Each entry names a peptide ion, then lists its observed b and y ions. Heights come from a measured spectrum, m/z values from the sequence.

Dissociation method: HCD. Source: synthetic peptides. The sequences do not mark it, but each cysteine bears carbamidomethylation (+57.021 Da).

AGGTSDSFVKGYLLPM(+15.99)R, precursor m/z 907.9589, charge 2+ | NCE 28
1. 175.119/12.1 [y1]
2. 287.135/8.8 [b4]
3. 419.207/96.3 [y3]
4. 489.194/22.2 [b6]
5. 532.291/34.7 [y4]
6. 576.226/3.2 [b7]
7. 645.375/23.8 [y5]
8. 663.866/32.5 [y11^2]
9. 721.379/11.3 [y12^2]
10. 723.294/21.6 [b8]
11. 764.895/19.6 [y13^2]
12. 808.439/15.1 [y6]
13. 815.419/9.2 [y14^2]
14. 822.363/37.1 [b9]
15. 843.930/22.3 [y15^2]
16. 865.460/100.0 [y7]
17. 872.440/9.4 [y16^2]
18. 950.458/15.2 [b10]
19. 993.555/67.7 [y8]
20. 1007.479/13.8 [b11]
21. 1092.623/33.7 [y9]
22. 1170.543/20.2 [b12]
23. 1239.692/13.9 [y10]
24. 1283.627/18.6 [b13]
25. 1326.724/22.6 [y11]
26. 1396.711/43.7 [b14]
27. 1441.751/3.7 [y12]
28. 1528.783/2.9 [y13]

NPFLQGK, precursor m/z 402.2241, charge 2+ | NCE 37
1. 147.113/25.5 [y1]
2. 204.134/94.8 [y2]
3. 212.103/4.3 [b2]
4. 332.193/47.1 [y3]
5. 345.203/10.0 [y6^2]
6. 359.171/5.2 [b3]
7. 445.277/100.0 [y4]
8. 592.345/42.0 [y5]
9. 689.398/1.4 [y6]

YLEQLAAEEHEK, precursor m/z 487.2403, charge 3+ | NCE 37
1. 147.113/13.4 [y1]
2. 207.111/2.3 [y3^2]
3. 276.155/18.6 [y2]
4. 277.155/54.2 [b2]
5. 336.153/9.5 [y5^2]
6. 371.672/12.2 [y6^2]
7. 406.197/19.1 [b3]
8. 407.190/17.8 [y7^2]
9. 413.214/69.0 [y3]
10. 463.733/2.4 [y8^2]
11. 534.256/24.7 [b4]
12. 542.257/37.8 [y4]
13. 647.340/10.5 [b5]
14. 671.299/44.7 [y5]
15. 742.337/100.0 [y6]
16. 813.374/93.8 [y7]
17. 926.458/42.3 [y8]
18. 1054.516/3.2 [y9]